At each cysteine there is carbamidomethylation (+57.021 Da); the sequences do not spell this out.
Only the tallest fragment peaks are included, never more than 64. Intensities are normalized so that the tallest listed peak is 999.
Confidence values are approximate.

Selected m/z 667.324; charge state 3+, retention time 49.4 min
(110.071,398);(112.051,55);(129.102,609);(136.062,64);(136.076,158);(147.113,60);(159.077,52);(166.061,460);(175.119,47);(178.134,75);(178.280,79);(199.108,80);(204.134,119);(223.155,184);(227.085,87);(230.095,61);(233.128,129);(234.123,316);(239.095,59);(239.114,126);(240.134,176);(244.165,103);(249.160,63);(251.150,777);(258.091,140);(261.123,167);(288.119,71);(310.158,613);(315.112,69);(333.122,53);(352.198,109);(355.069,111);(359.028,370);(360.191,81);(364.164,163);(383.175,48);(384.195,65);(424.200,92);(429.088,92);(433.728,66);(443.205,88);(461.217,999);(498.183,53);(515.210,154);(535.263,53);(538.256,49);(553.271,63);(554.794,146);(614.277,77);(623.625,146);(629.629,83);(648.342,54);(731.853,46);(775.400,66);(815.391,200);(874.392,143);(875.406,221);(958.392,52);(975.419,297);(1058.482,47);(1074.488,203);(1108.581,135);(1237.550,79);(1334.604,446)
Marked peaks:
y1+ 147.11
y2+ 204.13
y3+ 364.16
y4+ 461.22
y5+ 815.39
y6+ 975.42
y7+ 1074.49
y8+ 1237.55
y9+ 1334.60
y10++ 731.85
y13++ 875.41
y14+++ 629.63
b2+ 251.15
b3+ 352.20
b5+ 538.26
y1-H2O+ 129.10
y4-H2O+ 443.21
y6-NH3+ 958.39
b6-H2O+ 648.34
a2+ 223.16
internal TG 159.08
internal PC-CO 230.10
internal PY-CO 233.13
internal HT 239.11
internal PC 258.09
internal PY 261.12
internal TGE 288.12
internal PCG 315.11
internal PYV 360.19
internal CK(+226.08) 515.21
internal VCK(+226.08) 614.28
internal PYVCK(+226.08) 874.39
immonium H 110.07
immonium Y 136.08
Best candidate: IHTGEKPYVCK(+226.08)PCGK 90%
Modifications: biotinylation on K11; Elemental formula: C87H138N24O24S3; Calculated monoisotopic mass: 1998.9478 Da; Share of listed intensity explained: 63%; Protein's organism: Mus musculus; Precursor neutral mass: 1998.950 Da; Residues whose order the peaks leave open: G4-E5

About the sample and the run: The sample was prepared from Mus musculus. The digestion used trypsin. Fragmentation was carried out by HCD, with LTQ Orbitrap as the instrument.